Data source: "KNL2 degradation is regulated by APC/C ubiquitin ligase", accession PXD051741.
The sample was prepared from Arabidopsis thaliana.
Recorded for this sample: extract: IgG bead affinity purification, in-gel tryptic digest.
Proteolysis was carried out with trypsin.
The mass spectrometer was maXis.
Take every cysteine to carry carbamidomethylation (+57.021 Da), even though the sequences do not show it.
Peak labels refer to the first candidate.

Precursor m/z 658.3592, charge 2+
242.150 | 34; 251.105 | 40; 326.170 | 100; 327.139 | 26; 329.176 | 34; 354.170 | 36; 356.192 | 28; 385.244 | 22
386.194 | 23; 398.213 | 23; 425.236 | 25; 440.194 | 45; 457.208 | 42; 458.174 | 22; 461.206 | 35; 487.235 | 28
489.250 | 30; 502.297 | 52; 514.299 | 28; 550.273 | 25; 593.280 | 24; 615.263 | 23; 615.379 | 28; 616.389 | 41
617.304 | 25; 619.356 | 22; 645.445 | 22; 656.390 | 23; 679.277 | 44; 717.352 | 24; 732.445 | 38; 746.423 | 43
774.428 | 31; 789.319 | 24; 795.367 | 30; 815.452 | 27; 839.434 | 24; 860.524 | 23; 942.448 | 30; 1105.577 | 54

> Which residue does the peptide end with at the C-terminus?
It is lysine (K).

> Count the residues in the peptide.
11 residues in total.

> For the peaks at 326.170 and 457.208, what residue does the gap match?
The interval measures 131.038 and matches methionine (M), residue mass 131.040.

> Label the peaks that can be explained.
502.297 is y4, 615.379 is y5 +L, 746.423 is y6 +M, 1105.577 is y9 +DML, 326.170 is b3 +PID, 457.208 is b4 +M, 356.192 is int(LNQ), 487.235 is int(MLNQ)

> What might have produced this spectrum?
PIDMLMLNQLK (99%)

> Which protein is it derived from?
Actin-related protein 9 (ARP9, Q9LSW2), residues 358 to 368; the same sequence is also encoded elsewhere (other genes: 4).

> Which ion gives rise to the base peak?
The signal at m/z 326.170 corresponds to b3, namely the first 3 residues (PID), charge 1+.